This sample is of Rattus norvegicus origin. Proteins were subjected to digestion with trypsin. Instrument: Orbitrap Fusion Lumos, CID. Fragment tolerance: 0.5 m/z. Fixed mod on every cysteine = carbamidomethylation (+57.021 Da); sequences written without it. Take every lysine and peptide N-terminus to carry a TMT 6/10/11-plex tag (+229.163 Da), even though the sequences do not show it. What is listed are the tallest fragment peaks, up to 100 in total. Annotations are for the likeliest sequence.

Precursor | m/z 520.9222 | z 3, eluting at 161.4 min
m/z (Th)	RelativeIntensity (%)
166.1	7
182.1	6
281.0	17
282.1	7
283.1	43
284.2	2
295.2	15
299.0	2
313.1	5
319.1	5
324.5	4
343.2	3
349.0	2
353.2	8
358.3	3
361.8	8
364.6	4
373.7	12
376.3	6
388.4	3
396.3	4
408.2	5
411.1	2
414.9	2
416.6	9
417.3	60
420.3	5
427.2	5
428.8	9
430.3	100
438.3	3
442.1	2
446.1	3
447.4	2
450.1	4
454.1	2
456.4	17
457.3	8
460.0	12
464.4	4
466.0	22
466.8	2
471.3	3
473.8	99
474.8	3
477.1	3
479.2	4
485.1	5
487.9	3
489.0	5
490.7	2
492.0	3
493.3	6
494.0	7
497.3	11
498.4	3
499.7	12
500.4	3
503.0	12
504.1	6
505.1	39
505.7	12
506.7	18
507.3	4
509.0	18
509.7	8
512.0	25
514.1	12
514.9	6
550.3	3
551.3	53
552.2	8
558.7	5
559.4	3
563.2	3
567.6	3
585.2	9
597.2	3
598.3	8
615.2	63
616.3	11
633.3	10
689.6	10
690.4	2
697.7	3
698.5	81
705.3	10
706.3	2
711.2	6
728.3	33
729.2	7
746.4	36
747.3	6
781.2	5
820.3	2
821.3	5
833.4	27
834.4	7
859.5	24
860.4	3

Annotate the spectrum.
- 166.1: y1+
- 313.1: y2+
- 417.3: b6++
- 427.2: y3+
- 473.8: b7++
- 514.1: y4+
- 551.3: b3+
- 552.2: b3+ isotope
- 597.2: y5-H2O+
- 615.2: y5+
- 616.3: y5+ isotope
- 698.5: b11++
- 705.3: b5+
- 706.3: b5+ isotope
- 728.3: y6+
- 729.2: y6+ isotope
- 833.4: b6+
- 834.4: b6+ isotope

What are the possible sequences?
1. SAYPGQITSNM(+15.99)F | confident, 99%

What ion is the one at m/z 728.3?
The ion y6+ accounts for m/z 728.3: the last 6 residues (ITSNMF), charge 1+.

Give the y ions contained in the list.
y1, y2, y3, y4, y5 and y6.

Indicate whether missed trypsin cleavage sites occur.
No, none.